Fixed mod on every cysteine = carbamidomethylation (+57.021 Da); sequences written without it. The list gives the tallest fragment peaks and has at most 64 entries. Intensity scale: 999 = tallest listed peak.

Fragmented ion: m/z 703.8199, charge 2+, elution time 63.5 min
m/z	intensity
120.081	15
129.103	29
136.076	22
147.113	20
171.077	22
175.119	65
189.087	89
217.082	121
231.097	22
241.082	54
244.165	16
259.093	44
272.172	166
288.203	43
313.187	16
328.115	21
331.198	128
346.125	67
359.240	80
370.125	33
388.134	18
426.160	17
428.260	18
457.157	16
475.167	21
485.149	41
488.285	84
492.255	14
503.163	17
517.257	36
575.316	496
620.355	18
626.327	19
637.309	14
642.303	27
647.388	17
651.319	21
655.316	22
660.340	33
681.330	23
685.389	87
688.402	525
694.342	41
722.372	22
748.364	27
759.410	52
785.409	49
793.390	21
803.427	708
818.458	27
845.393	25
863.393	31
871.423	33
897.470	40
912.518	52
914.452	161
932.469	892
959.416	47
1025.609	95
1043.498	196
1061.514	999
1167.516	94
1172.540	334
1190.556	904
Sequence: SEEEEDLSEAIR, probability 99%
Chemical formula: C56H91N15O27
Theoretical neutral mass: 1405.6209 Da
Error: +3.1 ppm
Share of listed intensity explained: 81%
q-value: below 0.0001
Order not fixed by the main ion series: S1-E2
Explained peaks:
  175.119 y(1)
  189.087 a(2)
  217.082 b(2)
  231.097 internal-EE-CO
  241.082 internal-EE-H2O
  259.093 internal-EE
  288.203 y(2)
  328.115 b(3)-H2O
  346.125 b(3)
  359.240 y(3)
  370.125 internal-EEE-H2O
  388.134 internal-EEE
  457.157 b(4)-H2O
  475.167 b(4)
  488.285 y(4)
  503.163 internal-EEED
  575.316 y(5)
  688.402 y(6)
  785.409 y(7)-H2O
  803.427 y(7)
  914.452 y(8)-H2O
  932.469 y(8)
  1043.498 y(9)-H2O
  1061.514 y(9)
  1172.540 y(10)-H2O
  1190.556 y(10)

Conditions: Species in the dataset: Homo sapiens and Toxoplasma gondii RH. Conditions of this sample: strain: RH AP2XII-1 mAID / AP2XI-2 mAID; material: infected human foreskin fibroblast cells; genotype: AP2XII-1 and AP2XI-2 conditional double knockdown (auxin-inducible degron); treatment: indole-3-acetic acid (AP2 depletion); time: 48 h; medium: DMEM with 10% fetal bovine serum. enzyme=trypsin. The instrument in this experiment was Q Exactive HF.